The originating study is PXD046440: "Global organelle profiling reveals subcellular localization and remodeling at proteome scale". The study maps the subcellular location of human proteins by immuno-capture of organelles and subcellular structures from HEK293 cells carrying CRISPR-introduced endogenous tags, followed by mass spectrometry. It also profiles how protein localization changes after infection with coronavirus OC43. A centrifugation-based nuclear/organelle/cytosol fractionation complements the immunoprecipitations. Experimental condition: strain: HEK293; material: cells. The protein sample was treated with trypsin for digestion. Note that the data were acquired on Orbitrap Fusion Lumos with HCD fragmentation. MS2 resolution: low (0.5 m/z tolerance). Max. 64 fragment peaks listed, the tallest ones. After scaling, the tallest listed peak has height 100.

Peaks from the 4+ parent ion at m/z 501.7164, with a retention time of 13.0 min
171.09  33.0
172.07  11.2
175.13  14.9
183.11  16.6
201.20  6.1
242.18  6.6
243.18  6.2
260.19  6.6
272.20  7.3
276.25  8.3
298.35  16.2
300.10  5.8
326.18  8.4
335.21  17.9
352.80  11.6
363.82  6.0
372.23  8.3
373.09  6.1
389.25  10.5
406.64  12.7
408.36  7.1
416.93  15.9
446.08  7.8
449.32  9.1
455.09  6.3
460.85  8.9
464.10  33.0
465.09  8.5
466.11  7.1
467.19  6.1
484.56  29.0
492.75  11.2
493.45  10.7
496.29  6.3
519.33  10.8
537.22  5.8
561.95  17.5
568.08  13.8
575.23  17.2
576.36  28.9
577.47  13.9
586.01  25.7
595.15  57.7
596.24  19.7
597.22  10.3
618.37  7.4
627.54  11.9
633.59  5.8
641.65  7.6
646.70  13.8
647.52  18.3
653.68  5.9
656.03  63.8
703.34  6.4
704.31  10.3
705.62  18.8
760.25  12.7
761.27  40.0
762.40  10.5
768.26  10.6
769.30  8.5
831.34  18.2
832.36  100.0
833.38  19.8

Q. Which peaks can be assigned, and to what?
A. 175.13 is y1 +R | 335.21 is y2 +C(+57.02) | 464.10 is y3 +E | 595.15 is y4 +M | 326.18 is b3 +STH | 484.56 is b8^2 | 627.54 is b11^2 +PST | 656.03 is b12^2 +G | 705.62 is b13^2 +V | 446.08 is y3-H2O | 171.09 is b2-H2O | 618.37 is b11-H2O^2 | 465.09 is y3 13C | 596.24 is y4 13C

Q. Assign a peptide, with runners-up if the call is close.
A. STHNC(+57.02)DRPPSTGVMEC(+57.02)R 99%